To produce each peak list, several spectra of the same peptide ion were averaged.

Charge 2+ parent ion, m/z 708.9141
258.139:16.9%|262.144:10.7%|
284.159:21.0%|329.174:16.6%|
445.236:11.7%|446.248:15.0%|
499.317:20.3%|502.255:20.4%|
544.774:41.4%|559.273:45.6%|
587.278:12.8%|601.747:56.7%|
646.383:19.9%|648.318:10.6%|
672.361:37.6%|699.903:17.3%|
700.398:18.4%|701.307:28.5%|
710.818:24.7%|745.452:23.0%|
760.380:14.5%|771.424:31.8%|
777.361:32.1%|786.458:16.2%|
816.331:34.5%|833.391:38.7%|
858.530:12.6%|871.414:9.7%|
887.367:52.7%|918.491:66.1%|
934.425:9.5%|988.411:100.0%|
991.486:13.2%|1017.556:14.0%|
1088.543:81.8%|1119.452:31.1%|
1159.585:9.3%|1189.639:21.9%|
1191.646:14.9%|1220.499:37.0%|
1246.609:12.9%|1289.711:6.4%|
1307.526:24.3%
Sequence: KVTAVFVLGGPGSGK - 0.99
Chemical formula: C65H109N17O18; Calculated monoisotopic mass: 1415.8136 Da; Cleavages seen: 8 of 14
Ions assigned:
| m/z | ion |
|---|---|
| 918.491 | y10 |
| 559.273 | y7 |
| 672.361 | y8 |
| 771.424 | y9 |
| 745.452 | b7 |
| 1189.639 | y13 |
| 502.255 | y6 |
| 499.317 | b5 |
| 646.383 | b6 |
| 700.398 | precursor-17^2+ |
| 699.903 | precursor-18^2+ |
| 1017.556 | y11 |
| 858.530 | b8 |
| 445.236 | y5 |

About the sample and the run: The sample was obtained from Zea mays. Fragmentation = CID.